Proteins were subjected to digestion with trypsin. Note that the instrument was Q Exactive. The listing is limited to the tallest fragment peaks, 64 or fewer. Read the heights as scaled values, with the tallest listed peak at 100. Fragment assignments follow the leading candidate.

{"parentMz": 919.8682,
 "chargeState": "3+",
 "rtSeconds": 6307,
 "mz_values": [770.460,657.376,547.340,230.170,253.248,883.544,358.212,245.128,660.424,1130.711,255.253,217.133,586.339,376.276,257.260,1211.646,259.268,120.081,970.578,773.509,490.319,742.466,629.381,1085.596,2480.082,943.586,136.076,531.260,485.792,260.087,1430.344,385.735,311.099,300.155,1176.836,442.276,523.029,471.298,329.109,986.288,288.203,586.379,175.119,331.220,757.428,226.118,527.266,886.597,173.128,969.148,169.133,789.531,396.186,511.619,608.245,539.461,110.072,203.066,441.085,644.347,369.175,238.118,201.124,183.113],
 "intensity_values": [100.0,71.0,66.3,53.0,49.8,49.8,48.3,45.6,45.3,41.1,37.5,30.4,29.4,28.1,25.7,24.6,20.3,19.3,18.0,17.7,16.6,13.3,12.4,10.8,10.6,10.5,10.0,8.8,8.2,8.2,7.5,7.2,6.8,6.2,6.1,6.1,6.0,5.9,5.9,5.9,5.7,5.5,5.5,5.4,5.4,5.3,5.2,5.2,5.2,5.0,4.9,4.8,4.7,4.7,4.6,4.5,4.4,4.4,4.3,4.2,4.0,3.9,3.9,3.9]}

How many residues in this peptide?
It contains 22 residues.

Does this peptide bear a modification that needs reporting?
Yes. What should be reported: a TMT 6/10/11-plex tag on the N-terminus and a TMT 6/10/11-plex tag on K22.

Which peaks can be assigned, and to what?
376.28 -> y(1), 490.32 -> y(2), 547.34 -> y(3), 660.42 -> y(4), 773.51 -> y(5), 886.60 -> y(6), 1130.71 -> y(8), 586.34 -> b(3), 657.38 -> b(4), 770.46 -> b(5), 883.54 -> b(6), 970.58 -> b(7), 1085.60 -> b(8), 1211.65 -> b(10)-H2O, 331.22 -> a(1), 629.38 -> a(4), 742.47 -> a(5), 173.13 -> internal LS-CO, 183.11 -> internal LS-H2O, 201.12 -> internal LS, 203.07 -> internal SD, 217.13 -> internal PF-CO, 245.13 -> internal PF, 260.09 -> internal SDG, 300.16 -> internal LAD, 358.21 -> internal PFL, 471.30 -> internal PFLI, 120.08 -> imm F, 230.17 -> tag ion

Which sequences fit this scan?
(tmt)-ELNALLSDGSLADVPFLILGNK(tmt) 0.99

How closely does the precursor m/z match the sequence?
The calculated m/z equals 919.8649; accordingly, the error equals +3.5 ppm.

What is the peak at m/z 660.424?
The m/z 660.424 peak is y(4), meaning the last 4 residues (LGNK), charge 1+.

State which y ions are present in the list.
y1, y2, y3, y4, y5, y6 and y8.

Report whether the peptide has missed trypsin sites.
The peptide contains none.